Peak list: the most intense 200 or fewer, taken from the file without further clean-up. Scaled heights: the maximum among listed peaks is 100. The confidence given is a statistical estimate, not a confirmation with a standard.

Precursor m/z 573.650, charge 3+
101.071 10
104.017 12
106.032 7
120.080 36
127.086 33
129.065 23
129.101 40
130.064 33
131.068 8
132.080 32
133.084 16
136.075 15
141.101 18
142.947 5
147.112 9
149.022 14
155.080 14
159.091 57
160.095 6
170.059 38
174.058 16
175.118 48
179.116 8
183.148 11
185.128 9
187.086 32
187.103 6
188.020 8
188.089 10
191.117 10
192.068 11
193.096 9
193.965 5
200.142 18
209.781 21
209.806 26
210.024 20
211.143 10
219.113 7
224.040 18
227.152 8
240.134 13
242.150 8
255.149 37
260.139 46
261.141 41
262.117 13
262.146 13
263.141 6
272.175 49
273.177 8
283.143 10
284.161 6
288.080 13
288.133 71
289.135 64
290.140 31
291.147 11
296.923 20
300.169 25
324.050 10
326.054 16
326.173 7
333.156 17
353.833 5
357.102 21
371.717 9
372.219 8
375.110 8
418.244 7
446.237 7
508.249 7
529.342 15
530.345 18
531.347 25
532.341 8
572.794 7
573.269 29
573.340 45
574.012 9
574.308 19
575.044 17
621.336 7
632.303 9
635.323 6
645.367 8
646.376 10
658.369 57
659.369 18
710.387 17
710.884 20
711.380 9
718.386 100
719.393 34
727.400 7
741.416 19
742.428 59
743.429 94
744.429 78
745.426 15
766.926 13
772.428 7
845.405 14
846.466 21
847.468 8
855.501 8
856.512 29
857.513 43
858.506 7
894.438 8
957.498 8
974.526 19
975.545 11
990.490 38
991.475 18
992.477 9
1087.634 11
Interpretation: WLAFNLQKPLFADR
Estimated confidence: almost certain, 99%
Molecular formula: C83H123N21O19; Theoretical neutral mass: 1717.9304 Da; Bonds covered: 8 of 13; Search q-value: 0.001; Neutral mass: 1717.928 Da; Residues whose order the peaks leave open: A3-N5, Q7-K8, F11-D13
Peak labels:
175.118	y1
508.249	y4
621.336	y5
718.386	y6
974.526	y8
1087.634	y9
710.387	y12^2+
766.926	y13^2+
300.169	b2
957.498	y8-NH3
727.400	b6-H2O
272.175	a2
333.156	AFN internal
446.237	LAFN internal
101.071	Imm-Q
120.080	Imm-F
159.091	Imm-W
160.095	Imm-W 13C
273.177	a2 13C
710.884	y12^2+ 13C
711.380	y12^2+ 13C2
719.393	y6 13C

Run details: Proteolytic enzyme: trypsin. What were the spectra measured on? Q Exactive HF.